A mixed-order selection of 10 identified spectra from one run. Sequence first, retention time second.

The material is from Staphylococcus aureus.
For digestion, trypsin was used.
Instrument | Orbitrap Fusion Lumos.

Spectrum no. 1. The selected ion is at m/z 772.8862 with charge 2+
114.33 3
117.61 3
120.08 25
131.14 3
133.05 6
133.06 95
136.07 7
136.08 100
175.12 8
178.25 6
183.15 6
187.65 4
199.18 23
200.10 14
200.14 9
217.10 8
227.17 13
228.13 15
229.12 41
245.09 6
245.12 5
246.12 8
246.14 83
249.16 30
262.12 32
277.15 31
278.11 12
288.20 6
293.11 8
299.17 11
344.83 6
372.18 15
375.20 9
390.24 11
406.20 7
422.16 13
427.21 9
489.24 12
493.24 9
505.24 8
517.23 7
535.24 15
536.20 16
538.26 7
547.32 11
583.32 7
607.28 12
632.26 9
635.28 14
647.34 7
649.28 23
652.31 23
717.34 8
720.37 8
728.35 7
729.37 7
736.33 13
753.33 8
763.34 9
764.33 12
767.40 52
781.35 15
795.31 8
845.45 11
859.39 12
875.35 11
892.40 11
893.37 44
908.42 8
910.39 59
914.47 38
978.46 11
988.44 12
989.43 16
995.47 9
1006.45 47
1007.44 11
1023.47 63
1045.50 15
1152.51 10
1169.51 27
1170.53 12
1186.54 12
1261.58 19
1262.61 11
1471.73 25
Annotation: {"y1": 133.06, "y2": 246.14, "b2": 262.12, "b3": 375.20, "b4": 489.24, "b5": 652.31, "b6": 781.35, "b7": 910.39, "b8": 1023.47, "b9": 1186.54, "y2-H2O": 228.13, "y2-NH3": 229.12, "b2-NH3": 245.09, "b5-NH3": 635.28, "b6-H2O": 763.34, "b6-NH3": 764.33, "b7-NH3": 893.37, "b8-NH3": 1006.45, "b9-NH3": 1169.51, "int IL-CO": 199.18, "int IL": 227.17, "int IY-CO": 249.16, "int IY": 277.15, "int NY": 278.11, "int YE": 293.11, "int EEI": 372.18, "int IYI": 390.24, "int EIY": 406.20, "int YEE": 422.16, "int NLNY": 505.24, "int YEEI": 535.24, "int NYEE": 536.20, "imm(F)": 120.08, "imm(Y)": 136.08}
Leading candidate: FNLNYEEIYILN
Match probability: 0.99
Recorded at 125.5 min

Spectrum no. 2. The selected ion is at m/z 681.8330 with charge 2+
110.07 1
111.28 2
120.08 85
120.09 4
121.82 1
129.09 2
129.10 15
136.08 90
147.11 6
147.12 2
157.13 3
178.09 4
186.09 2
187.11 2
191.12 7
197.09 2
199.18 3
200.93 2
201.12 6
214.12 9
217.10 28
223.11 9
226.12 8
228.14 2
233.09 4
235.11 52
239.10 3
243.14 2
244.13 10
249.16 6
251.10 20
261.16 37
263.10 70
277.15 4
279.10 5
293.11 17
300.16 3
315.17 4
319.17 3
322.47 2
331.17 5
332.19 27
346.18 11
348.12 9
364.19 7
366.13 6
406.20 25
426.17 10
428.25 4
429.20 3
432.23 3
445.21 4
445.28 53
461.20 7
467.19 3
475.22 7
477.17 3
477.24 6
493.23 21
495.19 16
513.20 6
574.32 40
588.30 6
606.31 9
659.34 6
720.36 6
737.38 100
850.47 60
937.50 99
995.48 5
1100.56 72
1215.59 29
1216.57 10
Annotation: {"y1": 147.11, "y2": 261.16, "y3": 332.19, "y4": 445.28, "y5": 574.32, "y6": 737.38, "y7": 850.47, "y8": 937.50, "y9": 1100.56, "y10": 1215.59, "b2": 263.10, "b3": 426.17, "b4": 513.20, "y1-H2O": 129.10, "y2-NH3": 244.13, "y3-NH3": 315.17, "y4-NH3": 428.25, "y6-NH3": 720.36, "b4-H2O": 495.19, "a2": 235.11, "int AN": 186.09, "int SL": 201.12, "int YS-CO": 223.11, "int YS-H2O": 233.09, "int LY-CO": 249.16, "int YS": 251.10, "int LY": 277.15, "int DY": 279.10, "int YE": 293.11, "int YSL-H2O": 346.18, "int DYS-H2O": 348.12, "int YSL": 364.19, "int DYS": 366.13, "int LYE": 406.20, "int SLYE": 493.23, "imm(F)": 120.08, "imm(Y)": 136.08}
Leading candidate: FDYSLYELANK
Match probability: 0.99
Recorded at 80.7 min

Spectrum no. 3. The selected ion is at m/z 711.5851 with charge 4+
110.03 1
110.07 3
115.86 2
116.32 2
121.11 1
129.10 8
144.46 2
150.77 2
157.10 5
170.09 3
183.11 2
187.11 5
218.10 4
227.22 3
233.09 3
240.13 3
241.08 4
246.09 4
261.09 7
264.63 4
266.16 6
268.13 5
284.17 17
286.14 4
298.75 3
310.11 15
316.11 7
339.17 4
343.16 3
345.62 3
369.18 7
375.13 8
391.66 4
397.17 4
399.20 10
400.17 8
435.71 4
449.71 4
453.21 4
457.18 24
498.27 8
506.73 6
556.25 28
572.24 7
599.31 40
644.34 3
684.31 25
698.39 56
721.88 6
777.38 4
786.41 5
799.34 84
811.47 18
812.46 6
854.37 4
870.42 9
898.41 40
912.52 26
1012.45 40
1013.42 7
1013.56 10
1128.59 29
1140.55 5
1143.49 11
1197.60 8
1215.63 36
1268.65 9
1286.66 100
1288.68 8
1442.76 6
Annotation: {"y2": 284.17, "y3": 399.20, "y4": 498.27, "y5": 599.31, "y6": 698.39, "y7": 811.47, "y8": 912.52, "y9": 1013.56, "y10": 1128.59, "y11": 1215.63, "y12": 1286.66, "y14": 1442.76, "y14 2+": 721.88, "y15 2+": 786.41, "b3": 310.11, "b4": 457.18, "b5": 556.25, "b6": 684.31, "b7": 799.34, "b7 2+": 400.17, "b8": 898.41, "b8 2+": 449.71, "b9": 1012.45, "b9 2+": 506.73, "b10": 1143.49, "b10 2+": 572.24, "y1-H2O": 129.10, "y2-H2O": 266.16, "y11-H2O": 1197.60, "y12-H2O": 1268.65, "b7-NH3 2+": 391.66, "int GV": 157.10, "int NM-CO": 218.10, "int ME-CO": 233.09, "int NM": 246.09, "int ME": 261.09, "int EGV-H2O": 268.13, "int EGV": 286.14, "int EEG": 316.11, "int VQD": 343.16, "int NME": 375.13, "int TVDH": 453.21, "imm(H)": 110.07}
Leading candidate: DGHFVQDVNMEEGVASDTTIVTVDHK
Match probability: 0.99
Recorded at 66.4 min

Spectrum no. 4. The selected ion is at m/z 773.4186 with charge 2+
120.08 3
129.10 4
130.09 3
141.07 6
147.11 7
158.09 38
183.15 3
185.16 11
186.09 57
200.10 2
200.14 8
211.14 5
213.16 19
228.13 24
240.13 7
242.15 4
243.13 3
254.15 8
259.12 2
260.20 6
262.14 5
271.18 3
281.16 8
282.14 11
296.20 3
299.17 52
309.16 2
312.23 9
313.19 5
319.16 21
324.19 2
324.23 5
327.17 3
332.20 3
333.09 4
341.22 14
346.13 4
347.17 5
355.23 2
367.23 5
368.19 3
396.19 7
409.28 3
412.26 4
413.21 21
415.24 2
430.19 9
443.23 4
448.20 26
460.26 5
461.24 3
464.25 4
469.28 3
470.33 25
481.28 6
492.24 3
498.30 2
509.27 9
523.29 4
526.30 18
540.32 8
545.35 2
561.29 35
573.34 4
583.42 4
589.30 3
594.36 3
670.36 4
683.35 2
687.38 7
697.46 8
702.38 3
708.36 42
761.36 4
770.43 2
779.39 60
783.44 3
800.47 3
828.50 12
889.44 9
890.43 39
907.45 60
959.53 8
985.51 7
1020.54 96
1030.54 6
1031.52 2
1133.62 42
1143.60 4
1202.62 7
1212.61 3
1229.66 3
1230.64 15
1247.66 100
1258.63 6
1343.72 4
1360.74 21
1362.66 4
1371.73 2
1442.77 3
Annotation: {"y1": 147.11, "y2": 262.14, "y3": 319.16, "y4": 448.20, "y5": 561.29, "y6": 708.36, "y7": 779.39, "y8": 907.45, "y9": 1020.54, "y10": 1133.62, "y11": 1247.66, "y12": 1360.74, "b2": 186.09, "b3": 299.17, "b4": 413.21, "b5": 526.30, "y1-H2O": 129.10, "y1-NH3": 130.09, "y4-H2O": 430.19, "y8-H2O": 889.44, "y8-NH3": 890.43, "y11-H2O": 1229.66, "y11-NH3": 1230.64, "y12-NH3": 1343.72, "b3-H2O": 281.16, "b3-NH3": 282.14, "b4-NH3": 396.19, "b5-NH3": 509.27, "a2": 158.09, "a3": 271.18, "a5": 498.30, "int QA": 200.10, "int IN-CO": 200.14, "int IN": 228.13, "int LQ": 242.15, "int LE": 243.13, "int LQA": 313.19, "int AFL": 332.20, "int INL": 341.22, "int QAF": 347.17, "int LLQ": 355.23, "int AINL": 412.26, "int LQAF": 460.26, "int AFLE": 461.24, "int NLLQ": 469.28, "imm(F)": 120.08}
Leading candidate: NAINLLQAFLEGDK
Match probability: 0.99
Probably co-isolated: VLVITEDWC(cam)GDAMMNLPILK, 3+, precursor 773.39. Ions: b2 213.16, y2 260.20, b3 312.23, y4 470.33, y5 583.42, y6 697.46, b7 770.43, y7 828.50, y12 1362.66
Recorded at 127.4 min

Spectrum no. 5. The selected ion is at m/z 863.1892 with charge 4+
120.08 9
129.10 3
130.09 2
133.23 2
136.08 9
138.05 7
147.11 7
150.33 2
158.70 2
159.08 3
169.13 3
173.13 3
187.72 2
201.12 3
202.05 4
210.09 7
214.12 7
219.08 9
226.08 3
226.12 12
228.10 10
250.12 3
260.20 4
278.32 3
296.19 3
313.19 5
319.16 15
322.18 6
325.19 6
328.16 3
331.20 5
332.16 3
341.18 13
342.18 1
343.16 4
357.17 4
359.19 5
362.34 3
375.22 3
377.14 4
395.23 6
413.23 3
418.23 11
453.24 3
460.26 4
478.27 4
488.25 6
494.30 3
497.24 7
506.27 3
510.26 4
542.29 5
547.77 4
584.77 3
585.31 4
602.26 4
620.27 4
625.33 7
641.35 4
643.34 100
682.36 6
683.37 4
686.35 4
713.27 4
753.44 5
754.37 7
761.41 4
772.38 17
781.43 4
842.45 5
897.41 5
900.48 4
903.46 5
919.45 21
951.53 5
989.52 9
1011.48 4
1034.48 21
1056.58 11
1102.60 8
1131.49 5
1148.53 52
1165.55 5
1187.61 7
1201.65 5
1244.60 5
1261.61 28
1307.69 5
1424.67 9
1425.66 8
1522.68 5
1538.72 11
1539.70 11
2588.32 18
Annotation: {"y1": 147.11, "y3": 319.16, "y4": 418.23, "y6": 643.34, "y6 2+": 322.18, "y7": 772.38, "y8": 919.45, "y9": 1034.48, "y10": 1148.53, "y11": 1261.61, "y12": 1424.67, "y13": 1538.72, "b2": 159.08, "b4": 359.19, "b5": 506.27, "b9": 900.48, "b11": 1056.58, "b12": 1187.61, "y1-H2O": 129.10, "y1-NH3": 130.09, "y6-H2O": 625.33, "y7-H2O": 754.37, "y10-NH3": 1131.49, "y11-NH3": 1244.60, "b3-H2O": 228.10, "b4-H2O": 341.18, "b5-H2O": 488.25, "b6-H2O": 585.31, "b7-H2O": 686.35, "a4": 331.20, "a5": 478.27, "int SI-CO": 173.13, "int SI": 201.12, "int NV": 214.12, "int PQ": 226.12, "int PVV": 296.19, "int PQV": 325.19, "int NVN": 328.16, "int ENV": 343.16, "int IEN": 357.17, "int NDF": 377.14, "int PTPV": 395.23, "int PTPVV": 494.30, "int PQVGD": 497.24, "imm(F)": 120.08, "imm(Y)": 136.08}
Leading candidate: GTSIFPTPVVGMVGLIENVNYLNDFEPQVGDK
Match probability: 0.99
Recorded at 136.7 min

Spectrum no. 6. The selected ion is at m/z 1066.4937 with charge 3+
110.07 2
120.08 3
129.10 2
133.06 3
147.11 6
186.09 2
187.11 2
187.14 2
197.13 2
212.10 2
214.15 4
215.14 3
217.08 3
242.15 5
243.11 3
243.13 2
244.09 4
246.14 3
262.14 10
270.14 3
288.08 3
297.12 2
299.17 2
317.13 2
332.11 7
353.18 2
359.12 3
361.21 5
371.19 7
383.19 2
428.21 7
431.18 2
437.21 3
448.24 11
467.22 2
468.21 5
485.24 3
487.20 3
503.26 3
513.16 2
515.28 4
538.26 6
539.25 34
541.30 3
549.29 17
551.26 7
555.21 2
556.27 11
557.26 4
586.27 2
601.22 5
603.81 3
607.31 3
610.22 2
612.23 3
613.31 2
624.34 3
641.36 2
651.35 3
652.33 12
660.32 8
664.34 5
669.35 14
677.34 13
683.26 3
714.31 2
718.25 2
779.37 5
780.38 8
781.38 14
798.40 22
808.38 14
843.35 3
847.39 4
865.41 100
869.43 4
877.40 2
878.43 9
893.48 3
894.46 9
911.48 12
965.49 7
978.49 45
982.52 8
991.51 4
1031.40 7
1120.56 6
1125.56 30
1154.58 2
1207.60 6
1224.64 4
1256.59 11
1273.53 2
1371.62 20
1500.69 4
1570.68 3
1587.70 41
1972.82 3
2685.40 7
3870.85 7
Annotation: {"y1": 147.11, "y2": 262.14, "y3": 361.21, "y4": 448.24, "y5": 549.29, "y6": 677.34, "y7": 808.38, "y8": 865.41, "y9": 978.49, "y10": 1125.56, "y11": 1256.59, "y12": 1371.62, "y14": 1587.70, "b2": 242.15, "b3": 371.19, "b4": 485.24, "b5": 556.27, "b6": 669.35, "b7": 798.40, "b8": 911.48, "b9": 982.52, "y1-H2O": 129.10, "y6-NH3": 660.32, "y8-H2O": 847.39, "y14-NH3": 1570.68, "b3-H2O": 353.18, "b4-H2O": 467.22, "b4-NH3": 468.21, "b5-H2O": 538.26, "b5-NH3": 539.25, "b6-H2O": 651.35, "b6-NH3": 652.33, "b7-H2O": 780.38, "b7-NH3": 781.38, "b8-NH3": 894.46, "b9-NH3": 965.49, "b12-NH3": 1207.60, "a2": 214.15, "a6": 641.36, "int NA": 186.09, "int VS": 187.11, "int LE-CO": 215.14, "int SE": 217.08, "int AGN": 243.11, "int LE": 243.13, "int EN": 244.09, "int GDD": 288.08, "int NAI": 299.17, "int GMQ": 317.13, "int SED": 332.11, "int AGDD": 359.12, "int LENA": 428.21, "int DVSE": 431.18, "imm(F)": 120.08}
Leading candidate: QLENAIEIAGNAGDDVSEDMFIGMQTSVDK
Match probability: 0.99
Recorded at 122.6 min

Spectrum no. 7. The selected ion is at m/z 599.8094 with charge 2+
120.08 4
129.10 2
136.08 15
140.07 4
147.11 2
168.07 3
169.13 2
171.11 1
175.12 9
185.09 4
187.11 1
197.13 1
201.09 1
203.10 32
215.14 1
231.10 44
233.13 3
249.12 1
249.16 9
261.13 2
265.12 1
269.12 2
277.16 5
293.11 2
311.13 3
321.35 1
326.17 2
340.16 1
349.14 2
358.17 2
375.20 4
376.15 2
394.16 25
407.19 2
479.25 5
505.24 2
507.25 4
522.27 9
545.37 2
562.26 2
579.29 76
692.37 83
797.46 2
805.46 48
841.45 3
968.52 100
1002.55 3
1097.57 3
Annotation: {"y1": 175.12, "y3": 375.20, "y4": 522.27, "y5": 579.29, "y6": 692.37, "y7": 805.46, "y8": 968.52, "y9": 1097.57, "b2": 231.10, "b3": 394.16, "b4": 507.25, "y3-NH3": 358.17, "y4-NH3": 505.24, "y5-NH3": 562.26, "b3-H2O": 376.15, "a2": 203.10, "a4": 479.25, "int LG": 171.11, "int AE": 201.09, "int YL-CO": 249.16, "int EY-CO": 265.12, "int YL": 277.16, "int EY": 293.11, "imm(F)": 120.08, "imm(Y)": 136.08}
Leading candidate: TEYLLGFAER
Match probability: 0.99
Recorded at 72.9 min

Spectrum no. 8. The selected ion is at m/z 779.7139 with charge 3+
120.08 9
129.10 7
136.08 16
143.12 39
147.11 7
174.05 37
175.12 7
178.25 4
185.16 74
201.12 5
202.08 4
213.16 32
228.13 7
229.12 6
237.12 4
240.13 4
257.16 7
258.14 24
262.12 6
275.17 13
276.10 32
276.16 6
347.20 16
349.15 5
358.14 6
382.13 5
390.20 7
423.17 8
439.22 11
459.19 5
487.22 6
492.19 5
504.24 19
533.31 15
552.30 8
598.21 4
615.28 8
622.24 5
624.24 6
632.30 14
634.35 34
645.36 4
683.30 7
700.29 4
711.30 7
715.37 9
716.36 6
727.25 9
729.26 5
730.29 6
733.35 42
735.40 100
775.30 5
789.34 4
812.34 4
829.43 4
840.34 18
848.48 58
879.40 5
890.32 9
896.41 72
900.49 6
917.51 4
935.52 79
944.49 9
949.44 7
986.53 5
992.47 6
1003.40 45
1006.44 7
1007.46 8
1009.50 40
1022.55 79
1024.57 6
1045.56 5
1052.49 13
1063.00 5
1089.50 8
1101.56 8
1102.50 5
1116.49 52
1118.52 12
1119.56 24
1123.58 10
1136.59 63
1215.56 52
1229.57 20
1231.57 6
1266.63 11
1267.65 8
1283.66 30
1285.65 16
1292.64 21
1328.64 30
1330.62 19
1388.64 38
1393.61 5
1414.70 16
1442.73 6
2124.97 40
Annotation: {"y1": 147.11, "y2": 275.17, "y3": 390.20, "y4": 504.24, "y5": 632.30, "y6": 733.35, "y7": 896.41, "y8": 1009.50, "y10": 1285.65, "y11": 1414.70, "y16 2+": 1006.44, "y17": 2124.97, "y17 2+": 1063.00, "b2": 213.16, "b9": 1052.49, "b10": 1215.56, "b11": 1328.64, "y1-H2O": 129.10, "y2-H2O": 257.16, "y2-NH3": 258.14, "y4-NH3": 487.22, "y5-NH3": 615.28, "y7-NH3": 879.40, "y8-NH3": 992.47, "y10-H2O": 1267.65, "a2": 185.16, "int QND": 358.14, "int EDH": 382.13, "int TQND": 459.19, "imm(Y)": 136.08}
Leading candidate: VIIDTEDHEYIIYTQNDQK
Match probability: 0.99
Recorded at 56.6 min

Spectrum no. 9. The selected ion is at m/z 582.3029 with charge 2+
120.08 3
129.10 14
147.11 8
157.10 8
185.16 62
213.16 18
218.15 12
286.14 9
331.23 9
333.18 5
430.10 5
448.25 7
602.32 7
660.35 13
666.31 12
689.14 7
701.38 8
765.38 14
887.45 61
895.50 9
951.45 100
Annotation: {"y1": 147.11, "y2": 218.15, "y3": 331.23, "y6": 660.35, "y9": 951.45, "b2": 213.16, "y1-H2O": 129.10, "y9-CH4SO": 887.45, "a2": 185.16, "int VG": 157.10}
Leading candidate: LVGSM(ox)DDVIAK
Match probability: 0.99
Recorded at 27.2 min

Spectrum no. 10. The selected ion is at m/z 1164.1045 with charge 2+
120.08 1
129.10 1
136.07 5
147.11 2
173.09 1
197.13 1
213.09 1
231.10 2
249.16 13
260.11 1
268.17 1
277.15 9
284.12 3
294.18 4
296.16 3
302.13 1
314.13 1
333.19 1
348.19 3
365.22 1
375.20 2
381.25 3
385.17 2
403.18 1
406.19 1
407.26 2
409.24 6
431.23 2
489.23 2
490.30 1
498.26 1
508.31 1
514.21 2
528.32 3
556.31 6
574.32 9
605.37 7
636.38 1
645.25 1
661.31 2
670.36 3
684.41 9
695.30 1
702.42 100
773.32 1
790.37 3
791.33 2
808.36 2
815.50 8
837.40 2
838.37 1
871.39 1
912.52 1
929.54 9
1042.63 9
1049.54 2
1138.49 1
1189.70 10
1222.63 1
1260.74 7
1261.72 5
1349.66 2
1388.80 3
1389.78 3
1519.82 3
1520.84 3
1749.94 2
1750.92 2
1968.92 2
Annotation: {"y1": 147.11, "y2": 294.18, "y3": 407.26, "y4": 508.31, "y5": 605.37, "y6": 702.42, "y7": 815.50, "y8": 929.54, "y9": 1042.63, "y10": 1189.70, "y11": 1260.74, "y12": 1388.80, "y13": 1519.82, "y15": 1749.94, "b2": 277.15, "b3": 348.19, "y1-H2O": 129.10, "y4-H2O": 490.30, "y6-H2O": 684.41, "y8-NH3": 912.52, "b4-H2O": 431.23, "b6-H2O": 661.31, "b7-H2O": 790.37, "a2": 249.16, "int AT": 173.09, "int TE-H2O": 213.09, "int TE": 231.10, "int MQ": 260.11, "int ATE-H2O": 284.12, "int PPT": 296.16, "int ATE": 302.13, "int FLN": 375.20, "int ATET": 403.18, "int LPPT": 409.24, "int PPTLF": 556.31, "imm(F)": 120.08, "imm(Y)": 136.07}
Leading candidate: YIATETEMQAFLNLPPTLFK
Match probability: 0.99
Recorded at 127.5 min